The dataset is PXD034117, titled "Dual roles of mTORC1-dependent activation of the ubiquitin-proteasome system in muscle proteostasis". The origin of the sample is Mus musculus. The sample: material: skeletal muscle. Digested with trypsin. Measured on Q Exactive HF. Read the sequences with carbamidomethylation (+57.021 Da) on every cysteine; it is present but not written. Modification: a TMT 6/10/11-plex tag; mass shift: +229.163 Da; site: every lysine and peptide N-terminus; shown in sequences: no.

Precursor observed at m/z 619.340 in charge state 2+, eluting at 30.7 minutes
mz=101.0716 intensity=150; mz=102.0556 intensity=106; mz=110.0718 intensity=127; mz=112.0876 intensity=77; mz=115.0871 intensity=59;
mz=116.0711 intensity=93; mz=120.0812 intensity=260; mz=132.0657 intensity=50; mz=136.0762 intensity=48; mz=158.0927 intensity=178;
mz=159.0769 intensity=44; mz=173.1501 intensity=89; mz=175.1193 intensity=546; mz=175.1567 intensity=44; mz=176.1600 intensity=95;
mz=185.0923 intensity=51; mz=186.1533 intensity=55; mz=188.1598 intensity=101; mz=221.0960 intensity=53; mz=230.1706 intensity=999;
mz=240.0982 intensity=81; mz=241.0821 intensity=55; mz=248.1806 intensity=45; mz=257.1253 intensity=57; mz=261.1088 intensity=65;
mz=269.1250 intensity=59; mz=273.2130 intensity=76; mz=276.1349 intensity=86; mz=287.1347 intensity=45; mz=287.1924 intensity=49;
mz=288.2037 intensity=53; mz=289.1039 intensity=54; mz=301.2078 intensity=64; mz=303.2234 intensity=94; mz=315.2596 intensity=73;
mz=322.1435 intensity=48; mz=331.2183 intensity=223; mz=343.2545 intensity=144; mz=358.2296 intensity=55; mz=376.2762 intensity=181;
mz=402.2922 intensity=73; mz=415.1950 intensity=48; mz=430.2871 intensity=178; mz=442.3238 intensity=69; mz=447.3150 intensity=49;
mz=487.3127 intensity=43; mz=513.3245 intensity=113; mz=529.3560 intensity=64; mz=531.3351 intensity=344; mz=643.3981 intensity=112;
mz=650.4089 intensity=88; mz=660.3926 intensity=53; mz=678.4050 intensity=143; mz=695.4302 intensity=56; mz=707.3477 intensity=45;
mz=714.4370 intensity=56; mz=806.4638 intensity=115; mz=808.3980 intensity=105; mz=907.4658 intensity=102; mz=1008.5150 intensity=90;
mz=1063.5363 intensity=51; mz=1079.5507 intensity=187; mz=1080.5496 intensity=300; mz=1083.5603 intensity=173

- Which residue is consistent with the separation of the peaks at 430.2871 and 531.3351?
  Here the gap is 101.0480, a match for threonine (T) with its residue mass of 101.0477.

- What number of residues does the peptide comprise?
  A total of 8 residues.

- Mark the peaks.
  175.12 [y1 +R]; 707.35 [y5]; 808.40 [y6 +T]; 907.47 [y7 +V]; 331.22 [b1 +T]; 430.29 [b2 +V]; 531.34 [b3 +T]; 678.41 [b4 +F]; 806.46 [b5 +Q]; 158.09 [y1-NH3]; 287.13 [y2-NH3]; 415.20 [y3-NH3]; 513.32 [b3-H2O]; 660.39 [b4-H2O]; 303.22 [a1]; 402.29 [a2]; 650.41 [a4]; 101.07 [imm. Q]; 102.06 [imm. E]; 112.09 [imm. R-NH3]; 120.08 [imm. F]; 230.17 [cleaved tag]

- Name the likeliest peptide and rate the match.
  TVTFQQER
How sure: 99%